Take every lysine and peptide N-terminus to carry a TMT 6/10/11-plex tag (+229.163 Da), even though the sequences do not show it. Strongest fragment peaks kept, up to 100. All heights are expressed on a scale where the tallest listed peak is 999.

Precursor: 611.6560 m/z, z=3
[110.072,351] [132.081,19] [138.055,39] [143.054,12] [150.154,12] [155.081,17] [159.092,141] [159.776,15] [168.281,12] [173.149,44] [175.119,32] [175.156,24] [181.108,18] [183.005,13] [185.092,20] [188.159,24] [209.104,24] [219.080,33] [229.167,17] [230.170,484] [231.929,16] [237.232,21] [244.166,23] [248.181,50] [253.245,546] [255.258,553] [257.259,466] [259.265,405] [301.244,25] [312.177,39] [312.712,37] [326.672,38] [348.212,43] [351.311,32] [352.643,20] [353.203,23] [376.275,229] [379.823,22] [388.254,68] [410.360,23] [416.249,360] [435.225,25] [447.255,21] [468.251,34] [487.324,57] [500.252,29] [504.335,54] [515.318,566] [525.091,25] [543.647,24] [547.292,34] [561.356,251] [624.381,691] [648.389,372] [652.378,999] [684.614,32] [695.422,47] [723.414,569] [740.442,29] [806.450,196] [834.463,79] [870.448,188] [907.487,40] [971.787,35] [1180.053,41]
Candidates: {"WVHAM[Oxidation]EWSGQK": "99%"}
Monoisotopic mass: 1831.9445 Da
Explained intensity: 66%
Bond coverage: 10 of 10
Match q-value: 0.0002
Precursor neutral mass: 1831.946 Da
Peak identities: 110.07 H immonium, 159.09 W immonium, 181.11 int HA-CO, 209.10 int HA, 219.08 int AM[Oxidation], 230.17 intact tag, 353.20 b4-H2O++, 376.28 y1, 388.25 a1, 416.25 b1, 487.32 a2, 500.25 b6++, 504.34 y2, 515.32 b2, 561.36 y3, 624.38 a3, 648.39 y4, 652.38 b3, 695.42 a4, 723.41 b4, 806.45 b5-CH4SO, 834.46 y5, 870.45 b5

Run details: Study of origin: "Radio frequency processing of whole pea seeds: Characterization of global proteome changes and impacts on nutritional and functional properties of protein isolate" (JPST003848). Species: Lathyrus oleraceus subsp. oleraceus. Recorded for this sample: material: seed protein isolate. Cleaved with trypsin. Instrument: Q Exactive.